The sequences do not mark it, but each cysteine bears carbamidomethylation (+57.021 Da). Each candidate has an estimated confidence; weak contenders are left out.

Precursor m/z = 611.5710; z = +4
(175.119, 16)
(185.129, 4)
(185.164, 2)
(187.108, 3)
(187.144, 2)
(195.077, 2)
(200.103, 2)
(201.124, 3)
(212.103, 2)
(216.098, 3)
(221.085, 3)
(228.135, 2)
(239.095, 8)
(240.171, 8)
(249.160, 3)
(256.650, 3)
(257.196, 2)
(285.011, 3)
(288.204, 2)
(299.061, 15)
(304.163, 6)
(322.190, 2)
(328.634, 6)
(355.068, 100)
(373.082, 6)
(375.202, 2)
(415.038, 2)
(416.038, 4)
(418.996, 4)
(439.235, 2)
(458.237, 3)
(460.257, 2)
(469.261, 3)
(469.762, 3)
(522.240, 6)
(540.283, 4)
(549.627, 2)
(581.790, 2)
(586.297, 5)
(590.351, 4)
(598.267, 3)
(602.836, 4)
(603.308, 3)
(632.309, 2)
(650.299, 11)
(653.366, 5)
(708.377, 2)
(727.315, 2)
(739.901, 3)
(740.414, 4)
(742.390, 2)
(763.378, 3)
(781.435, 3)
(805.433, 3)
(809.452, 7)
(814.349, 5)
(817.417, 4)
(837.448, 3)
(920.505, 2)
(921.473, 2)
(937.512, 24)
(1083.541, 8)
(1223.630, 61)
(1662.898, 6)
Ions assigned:
175.119,y1
185.129,b2
304.163,y2
375.202,y3
458.237,y4-CH4SO
522.240,y4
586.297,y5-CH4SO
598.267,y10 2+
650.299,y5
739.901,b14 2+
763.378,y6
781.435,b15-H2O 2+
1662.898,b16-H2O
Candidate: AIIKGEAIARPQDDTTLQM[Oxidation]AER (0.90)
Calculated monoisotopic mass: 2442.2537 Da
Error: +0.5 ppm
Intensity explained: 16%
Cleavages seen: 9 of 21
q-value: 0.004
Source protein: Exoribonuclease 2 (rnb, A0A7H8UG99)
Location: 513-534
Residues the ladder does not order: A1-I2, I3-Q12

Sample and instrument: The specimen is from Enterobacter cloacae. Sample details: strain: ATCC 23355; material: cell lysate; extract: streptavidin enrichment of click-labelled proteins. The peptides result from digestion with trypsin. MS used: Q Exactive Plus. Fragment peaks have been charge-reduced to 1+ wherever their charge could be determined.